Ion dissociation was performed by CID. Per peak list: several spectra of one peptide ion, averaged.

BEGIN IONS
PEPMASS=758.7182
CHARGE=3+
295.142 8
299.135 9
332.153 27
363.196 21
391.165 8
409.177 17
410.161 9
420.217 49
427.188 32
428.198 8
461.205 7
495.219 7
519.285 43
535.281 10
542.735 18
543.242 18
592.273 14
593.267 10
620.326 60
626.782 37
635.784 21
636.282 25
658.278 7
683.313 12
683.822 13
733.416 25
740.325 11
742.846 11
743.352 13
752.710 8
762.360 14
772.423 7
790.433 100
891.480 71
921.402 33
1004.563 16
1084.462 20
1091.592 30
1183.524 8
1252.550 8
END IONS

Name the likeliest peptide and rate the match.
NPSQPSFYYVSLTGLTVGSTR - firm

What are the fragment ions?
| m/z | ion |
|---|---|
| 299.135 | b3 |
| 332.153 | internal PSF |
| 363.196 | y3 |
| 409.177 | b4-H2O |
| 410.161 | b4-NH3 |
| 420.217 | y4 |
| 427.188 | b4 |
| 428.198 | b4 iso1 |
| 495.219 | internal PSFY |
| 519.285 | y5 |
| 593.267 | b6-H2O |
| 620.326 | y6 |
| 658.278 | internal PSFYY |
| 733.416 | y7 |
| 740.325 | b7-H2O |
| 752.710 | parent-H2O³⁺ |
| 772.423 | y8-H2O |
| 790.433 | y8 |
| 891.480 | y9 |
| 921.402 | b8 |
| 1004.563 | y10 |
| 1084.462 | b9 |
| 1091.592 | y11 |
| 1183.524 | b10 |
| 1252.550 | b11-H2O |

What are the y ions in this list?
y3, y4, y5, y6, y7, y8, y9, y10 and y11.

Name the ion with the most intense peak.
The annotation at m/z 790.433 is y8, which stands for the last 8 residues (GLTVGSTR), charge 1+.

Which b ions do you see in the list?
b3, b4, b8, b9 and b10.

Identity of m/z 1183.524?
m/z 1183.524 represents b10, namely the first 10 residues (NPSQPSFYYV), charge 1+.